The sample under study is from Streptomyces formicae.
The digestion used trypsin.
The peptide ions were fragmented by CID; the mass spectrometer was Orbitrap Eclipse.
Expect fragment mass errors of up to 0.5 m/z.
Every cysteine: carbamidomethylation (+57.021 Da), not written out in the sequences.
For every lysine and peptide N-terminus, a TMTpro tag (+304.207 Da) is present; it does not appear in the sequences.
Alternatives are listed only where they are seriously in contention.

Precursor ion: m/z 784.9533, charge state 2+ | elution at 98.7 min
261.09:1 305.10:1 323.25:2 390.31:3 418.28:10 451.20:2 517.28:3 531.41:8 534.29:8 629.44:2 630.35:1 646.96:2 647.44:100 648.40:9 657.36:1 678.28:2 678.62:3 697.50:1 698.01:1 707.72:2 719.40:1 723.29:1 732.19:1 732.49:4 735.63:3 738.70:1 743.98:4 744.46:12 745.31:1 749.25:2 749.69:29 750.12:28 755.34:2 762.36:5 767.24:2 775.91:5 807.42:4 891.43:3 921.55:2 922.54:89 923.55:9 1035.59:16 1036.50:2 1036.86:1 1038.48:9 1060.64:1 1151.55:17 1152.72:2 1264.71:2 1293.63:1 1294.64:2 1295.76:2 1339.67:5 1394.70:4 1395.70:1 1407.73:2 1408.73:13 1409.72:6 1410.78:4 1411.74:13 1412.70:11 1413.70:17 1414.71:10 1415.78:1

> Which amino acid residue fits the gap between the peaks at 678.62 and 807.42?
The gap amounts to 128.80; the matching residue is glutamate (E) at residue mass 129.04.

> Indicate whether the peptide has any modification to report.
None to report.

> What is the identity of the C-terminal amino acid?
Arginine, i.e. R.

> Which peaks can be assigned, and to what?
647.44	y5
922.54	b5
1151.55	y9
1035.59	b6
744.46	y6-H2O
418.28	b1
648.40	y5 isotope
923.55	b5 isotope
1038.48	y8
534.29	y4
531.41	b2
775.91	parent-H2O++
762.36	y6
807.42	b4
1394.70	b9
891.43	y7
517.28	y4-NH3
390.31	a1
678.62	b3
1295.76	b8
1152.72	y9 isotope
1036.50	b6 isotope
1395.70	b9 isotope

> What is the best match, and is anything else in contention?
LLFEDLPYVR, 99%

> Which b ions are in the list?
b1, b2, b3, b4, b5, b6, b8 and b9.

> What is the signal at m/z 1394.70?
At m/z 1394.70: b9, corresponding to the first 9 residues (LLFEDLPYV), charge 1+.